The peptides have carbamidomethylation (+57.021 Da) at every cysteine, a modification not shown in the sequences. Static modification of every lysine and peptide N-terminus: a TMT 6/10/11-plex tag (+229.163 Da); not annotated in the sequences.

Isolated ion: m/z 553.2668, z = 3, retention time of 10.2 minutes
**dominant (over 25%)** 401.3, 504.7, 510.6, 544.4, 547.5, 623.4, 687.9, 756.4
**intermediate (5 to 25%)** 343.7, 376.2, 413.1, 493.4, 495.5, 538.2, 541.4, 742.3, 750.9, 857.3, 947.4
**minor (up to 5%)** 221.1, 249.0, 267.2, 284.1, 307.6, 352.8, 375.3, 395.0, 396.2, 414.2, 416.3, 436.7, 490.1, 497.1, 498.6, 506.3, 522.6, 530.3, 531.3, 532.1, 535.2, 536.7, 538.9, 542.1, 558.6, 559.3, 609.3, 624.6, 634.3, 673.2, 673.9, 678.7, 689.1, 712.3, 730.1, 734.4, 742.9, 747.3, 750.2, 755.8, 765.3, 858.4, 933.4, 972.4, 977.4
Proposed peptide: RGQDDAIMEEHQ - 99%
Modifications: only the fixed ones
Mass error: +3.4 ppm
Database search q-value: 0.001
Protein: Bifunctional purine biosynthesis protein PurH (purH, Q8X611)
Taxon: Escherichia coli
Annotated peaks: b10²⁺ at 687.9, b11³⁺ at 504.7, b9²⁺ at 623.4, b11²⁺ at 756.4, b5²⁺ at 401.3, precursor-H2O³⁺ at 547.5, y9²⁺ at 544.4, b4²⁺ at 343.7, y7 at 857.3, b7²⁺ at 493.4, y3 at 413.1, y5 at 673.2, y8 at 972.4, b6²⁺ at 436.7, y4 at 542.1, y2 at 284.1, y7+i at 858.4, y3+i at 414.2

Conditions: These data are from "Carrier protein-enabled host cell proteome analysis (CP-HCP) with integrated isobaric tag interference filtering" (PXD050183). Sample: Escherichia coli. DH5-alpha E. coli grown in LB, lysed, trypsin-digested, TMT-labelled and multiplexed with varying carrier proteome and BSA; analysed on Orbitrap Fusion by data-dependent MS2 or SPS-MS3 with real-time search. Sample details: strain: DH5-alpha; material: cell lysate digest; medium: LB broth. The peptides come from proteins digested with trypsin. MS/MS on Orbitrap Fusion, fragmentation by CID. Fragment tolerance: 0.5 m/z.